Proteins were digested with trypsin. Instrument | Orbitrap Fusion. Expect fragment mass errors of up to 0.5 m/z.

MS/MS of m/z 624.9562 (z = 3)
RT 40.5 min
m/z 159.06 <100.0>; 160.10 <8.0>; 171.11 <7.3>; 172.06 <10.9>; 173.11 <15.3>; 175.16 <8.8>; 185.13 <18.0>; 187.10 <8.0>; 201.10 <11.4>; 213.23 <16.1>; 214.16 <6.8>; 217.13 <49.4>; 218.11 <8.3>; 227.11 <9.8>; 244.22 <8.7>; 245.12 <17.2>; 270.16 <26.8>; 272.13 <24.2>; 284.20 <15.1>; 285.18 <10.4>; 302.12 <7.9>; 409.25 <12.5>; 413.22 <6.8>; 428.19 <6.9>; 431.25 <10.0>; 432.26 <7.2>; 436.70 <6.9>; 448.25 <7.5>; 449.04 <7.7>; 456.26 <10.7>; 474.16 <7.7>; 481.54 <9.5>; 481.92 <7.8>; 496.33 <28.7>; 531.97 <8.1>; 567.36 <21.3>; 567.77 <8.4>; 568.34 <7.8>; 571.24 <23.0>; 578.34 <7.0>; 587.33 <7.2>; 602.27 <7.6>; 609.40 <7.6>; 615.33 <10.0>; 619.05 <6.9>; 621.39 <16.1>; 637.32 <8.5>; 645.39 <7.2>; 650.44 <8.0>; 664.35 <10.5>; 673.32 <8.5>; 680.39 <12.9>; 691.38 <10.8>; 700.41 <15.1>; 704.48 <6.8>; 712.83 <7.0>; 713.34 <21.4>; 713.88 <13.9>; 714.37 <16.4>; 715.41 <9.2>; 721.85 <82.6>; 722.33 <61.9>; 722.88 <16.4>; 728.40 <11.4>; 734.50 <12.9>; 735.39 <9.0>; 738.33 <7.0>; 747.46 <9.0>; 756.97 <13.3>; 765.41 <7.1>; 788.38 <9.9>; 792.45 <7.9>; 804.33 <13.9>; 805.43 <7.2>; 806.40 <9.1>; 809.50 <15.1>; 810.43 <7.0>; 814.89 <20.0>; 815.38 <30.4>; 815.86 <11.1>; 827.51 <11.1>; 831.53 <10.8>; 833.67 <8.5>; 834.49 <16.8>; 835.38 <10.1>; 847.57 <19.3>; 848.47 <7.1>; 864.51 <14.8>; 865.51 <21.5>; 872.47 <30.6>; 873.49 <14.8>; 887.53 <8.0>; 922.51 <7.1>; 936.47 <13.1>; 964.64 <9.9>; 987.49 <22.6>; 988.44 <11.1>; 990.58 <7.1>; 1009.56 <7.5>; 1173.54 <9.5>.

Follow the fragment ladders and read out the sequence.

Precursor m/z 624.9562, charge 3+, neutral mass 1871.847 Da.

Starting from water plus a proton (19.018), the y series reads from the C-terminus:
y1 175.16: +156.14 = R
y2 272.13: +96.97 = P
y3 409.25: +137.12 = H
y4 496.33: +87.08 = S
y5 567.36: +71.03 = A
y6 714.37: +147.01 = F
y7 815.38: +101.01 = T
y8 872.47: +57.09 = G
y9 987.49: +115.02 = D
y10 1173.54: +186.05 = W
Delta (MH+ - last y): 699.31 = an unread stretch

From the N-terminus, the b series, with one proton (1.007) as its origin:
b2 245.12: +244.11 = a mass that would fit D + E, or F + P, or L/I + M, or M(+15.99) + P
b3 431.25: +186.13 = W
b? 700.41: +269.16 = a mass that would fit L/I + R

Result: [gap 244.11]W[gap 269.16]WDGTFASHPR, incomplete where a mass is shown.

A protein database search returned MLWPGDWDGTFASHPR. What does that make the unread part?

244.11 = ML (calculated 244.125)
269.16 = PGD (calculated 269.101)
Whole peptide: calculated 1871.841 Da, measured 1871.847.

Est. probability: 0.99
What each peak is:
imm(W)	159.06
y1+	175.16
a2+	217.13
b2-H2O+	227.11
b2+	245.12
y2+	272.13
y3+	409.25
b3-H2O+	413.22
b3+	431.25
y8++	436.70
y4+	496.33
y5+	567.36
b10-H2O++	571.24
y10-H2O++	578.34
y10++	587.33
y12++	673.32
b6+	700.41
y13-H2O++	712.83
y6+	714.37
y6+ iso1	715.41
y13++	721.85
b14-H2O++	792.45
y14++	814.89
y7+	815.38
y8+	872.47
y8+ iso1	873.49
y9+	987.49
y9+ iso1	988.44
y10+	1173.54